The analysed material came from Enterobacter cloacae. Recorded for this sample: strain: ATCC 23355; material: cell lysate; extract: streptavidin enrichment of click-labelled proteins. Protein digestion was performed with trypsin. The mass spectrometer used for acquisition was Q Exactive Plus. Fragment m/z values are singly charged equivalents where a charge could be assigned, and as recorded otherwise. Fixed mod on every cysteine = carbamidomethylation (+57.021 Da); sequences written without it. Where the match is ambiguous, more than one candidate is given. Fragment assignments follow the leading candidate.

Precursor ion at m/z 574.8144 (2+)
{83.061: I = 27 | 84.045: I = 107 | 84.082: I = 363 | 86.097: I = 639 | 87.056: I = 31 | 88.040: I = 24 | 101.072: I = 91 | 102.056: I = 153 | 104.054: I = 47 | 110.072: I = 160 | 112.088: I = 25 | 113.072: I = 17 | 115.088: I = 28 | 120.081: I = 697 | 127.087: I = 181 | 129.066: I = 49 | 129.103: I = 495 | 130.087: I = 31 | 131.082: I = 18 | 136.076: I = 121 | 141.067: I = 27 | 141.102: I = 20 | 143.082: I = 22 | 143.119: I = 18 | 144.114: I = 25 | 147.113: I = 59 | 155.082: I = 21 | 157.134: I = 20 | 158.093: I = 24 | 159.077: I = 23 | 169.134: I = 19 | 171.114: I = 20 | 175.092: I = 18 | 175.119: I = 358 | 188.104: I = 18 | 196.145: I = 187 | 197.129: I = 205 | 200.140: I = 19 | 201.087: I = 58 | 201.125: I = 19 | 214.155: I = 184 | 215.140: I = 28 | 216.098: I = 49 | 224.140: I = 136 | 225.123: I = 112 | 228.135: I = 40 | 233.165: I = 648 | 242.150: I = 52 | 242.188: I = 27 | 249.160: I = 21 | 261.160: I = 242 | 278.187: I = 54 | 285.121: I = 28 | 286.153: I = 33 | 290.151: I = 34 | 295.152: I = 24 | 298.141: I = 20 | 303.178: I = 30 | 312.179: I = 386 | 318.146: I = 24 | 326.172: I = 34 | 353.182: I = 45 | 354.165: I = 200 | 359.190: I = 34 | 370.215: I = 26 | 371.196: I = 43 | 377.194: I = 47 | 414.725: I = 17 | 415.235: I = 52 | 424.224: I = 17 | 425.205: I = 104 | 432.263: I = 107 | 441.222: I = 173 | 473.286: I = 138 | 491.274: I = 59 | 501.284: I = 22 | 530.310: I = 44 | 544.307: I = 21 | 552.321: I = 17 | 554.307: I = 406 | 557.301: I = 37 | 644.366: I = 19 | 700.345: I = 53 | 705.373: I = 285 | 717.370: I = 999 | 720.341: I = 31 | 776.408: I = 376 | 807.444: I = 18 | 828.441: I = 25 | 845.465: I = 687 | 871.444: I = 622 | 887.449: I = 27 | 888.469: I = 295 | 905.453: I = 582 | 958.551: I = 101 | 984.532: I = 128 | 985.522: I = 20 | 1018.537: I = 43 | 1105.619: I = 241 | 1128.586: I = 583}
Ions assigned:
175.119  y1
312.179  y2
441.222  y3
554.307  y4
717.370  y5
359.190  y5^2
888.469  y6
501.284  y7^2
261.160  b2
432.263  b3
158.093  y1-NH3
295.152  y2-NH3
700.345  y5-NH3
871.444  y6-NH3
984.532  y7-NH3
415.235  b3-NH3
233.165  a2
84.045  imm. E-H2O
86.097  imm. L/I
102.056  imm. E
110.072  imm. H
112.088  imm. R-NH3
120.081  imm. F
136.076  imm. Y
Rank 1: FLK(carb)YLEHR
Match probability: 90%
Modifications: carbamylation on K3 | Chemical formula: C54H81N15O13 | Calculated mass: 1147.6138 Da | Precursor error: +0.4 ppm | Explained intensity: 48% | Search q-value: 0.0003 | Neutral mass: 1147.614 Da | Residues the ladder does not order: none